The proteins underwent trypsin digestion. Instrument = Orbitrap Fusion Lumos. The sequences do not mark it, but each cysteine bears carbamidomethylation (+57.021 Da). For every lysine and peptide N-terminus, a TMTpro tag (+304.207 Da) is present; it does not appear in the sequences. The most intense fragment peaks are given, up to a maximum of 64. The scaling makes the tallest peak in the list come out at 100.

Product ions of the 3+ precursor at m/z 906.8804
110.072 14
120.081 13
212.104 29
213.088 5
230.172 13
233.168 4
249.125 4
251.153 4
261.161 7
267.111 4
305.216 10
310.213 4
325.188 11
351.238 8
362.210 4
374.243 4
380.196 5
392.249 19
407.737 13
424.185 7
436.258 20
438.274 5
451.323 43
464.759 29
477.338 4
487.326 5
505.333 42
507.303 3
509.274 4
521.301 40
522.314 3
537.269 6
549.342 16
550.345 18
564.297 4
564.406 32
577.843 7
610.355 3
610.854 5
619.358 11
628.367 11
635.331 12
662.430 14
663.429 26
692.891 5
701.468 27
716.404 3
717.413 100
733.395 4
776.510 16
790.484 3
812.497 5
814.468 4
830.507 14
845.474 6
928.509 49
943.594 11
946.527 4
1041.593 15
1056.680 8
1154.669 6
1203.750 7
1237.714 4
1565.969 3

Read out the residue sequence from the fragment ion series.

The 3+ precursor ion, m/z 906.8804, has neutral mass 2717.619 Da.

Reading the y ions from the C-terminus, with water plus a proton (19.018) as the start:
y1 451.323: +432.305 = K(+304.21)
y2 564.406: +113.083 = L/I
y3 701.468: +137.062 = H
y4 830.507: +129.039 = E
y5 943.594: +113.087 = L/I
y6 1056.680: +113.086 = L/I
y7 1203.750: +147.070 = F
End of the y ladder to MH+: 1514.88 = a gap of unknown composition

Series: b; read from: N-terminus; start: a proton (1.007):
b1 392.249: +391.242 = S with the terminal +304.21
b2 505.333: +113.084 = L/I
b4 717.413: +212.080 = possibly D + P
b5 814.468: +97.055 = P
b6 928.509: +114.041 = N
b7 1041.593: +113.084 = L/I
b8 1154.669: +113.076 = L/I

Across the two ladders, b 1154.669 to the complement of y 1203.750: 361.21 = a gap of unknown composition

Putting the steps together: SL<212.080>PNLL<361.21>FLLEHLK. This is not a full sequence. Any L could be I.

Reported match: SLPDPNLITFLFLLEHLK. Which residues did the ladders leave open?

PD weighs 212.080, for the gap of 212.080.
TFL weighs 361.200, for the gap of 361.21.
The peptide's calculated mass is 2717.602 Da.

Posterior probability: 0.99
Peak assignments: 717.413 -> b4, 928.509 -> b6, 451.323 -> y1, 505.333 -> b2, 564.406 -> y2, 212.104 -> int(PN), 701.468 -> y3, 392.249 -> b1, 1041.593 -> b7, 110.072 -> immonium H, 830.507 -> y4, 120.081 -> immonium F, 943.594 -> y5, 325.188 -> int(PNL), 305.216 -> whole tag, 1056.680 -> y6, 351.238 -> y3^2, 424.185 -> int(PDPN), 261.161 -> int(FL), 1203.750 -> y7, 537.269 -> int(PDPNL), 1154.669 -> b8, 812.497 -> y4-H2O, 213.088 -> int(PD), 487.326 -> b2-H2O, 438.274 -> int(PNLI), 380.196 -> int(LEH), 477.338 -> a2, 374.243 -> int(LFL), 249.125 -> int(TF), 1237.714 -> b9-H2O, 251.153 -> int(HL), 233.168 -> int(FL-CO), 267.111 -> int(EH), 362.210 -> int(ITF), 814.468 -> b5